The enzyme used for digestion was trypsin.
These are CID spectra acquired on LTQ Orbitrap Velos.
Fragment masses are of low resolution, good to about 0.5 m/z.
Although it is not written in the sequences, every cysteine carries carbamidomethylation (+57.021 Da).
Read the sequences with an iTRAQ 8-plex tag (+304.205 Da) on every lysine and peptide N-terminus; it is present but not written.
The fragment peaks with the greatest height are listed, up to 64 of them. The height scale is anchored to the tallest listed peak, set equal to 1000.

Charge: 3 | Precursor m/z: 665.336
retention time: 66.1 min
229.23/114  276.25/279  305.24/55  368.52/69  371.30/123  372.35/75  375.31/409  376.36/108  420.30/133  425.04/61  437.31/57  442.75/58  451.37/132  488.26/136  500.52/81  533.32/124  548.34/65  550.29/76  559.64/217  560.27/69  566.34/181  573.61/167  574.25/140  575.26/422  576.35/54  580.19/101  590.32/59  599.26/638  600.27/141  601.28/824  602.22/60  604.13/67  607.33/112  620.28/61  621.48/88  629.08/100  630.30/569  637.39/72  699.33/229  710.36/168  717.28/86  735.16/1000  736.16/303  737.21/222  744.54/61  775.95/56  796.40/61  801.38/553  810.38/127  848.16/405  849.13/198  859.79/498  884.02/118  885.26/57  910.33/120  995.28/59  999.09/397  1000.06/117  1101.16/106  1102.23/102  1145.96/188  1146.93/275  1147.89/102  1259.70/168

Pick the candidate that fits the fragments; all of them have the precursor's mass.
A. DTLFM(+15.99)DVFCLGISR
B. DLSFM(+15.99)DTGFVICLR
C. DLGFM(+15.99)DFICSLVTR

Option: C; peptide: DLGFM(+15.99)DFICSLVTR. Matching the b and y ions to the spectrum gives 5 for A, 3 for B and 18 for C.

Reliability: secure, 99%
Peak annotations:
276.25 → y2
375.31 → y3
376.36 → y3 13C
420.30 → b1
425.04 → y7++
488.26 → y4
533.32 → b2
573.61 → b7++
575.26 → y5
576.35 → y5 13C
590.32 → b3
620.28 → y10-H2O++
621.48 → b8-H2O++
629.08 → y10++
630.30 → b8++
710.36 → b9++
717.28 → y6-H2O
735.16 → y6
736.16 → y6 13C
801.38 → b11-H2O++
810.38 → b11++
848.16 → y7
849.13 → y7 13C
859.79 → b12++
910.33 → b13++
995.28 → y8
1259.70 → b8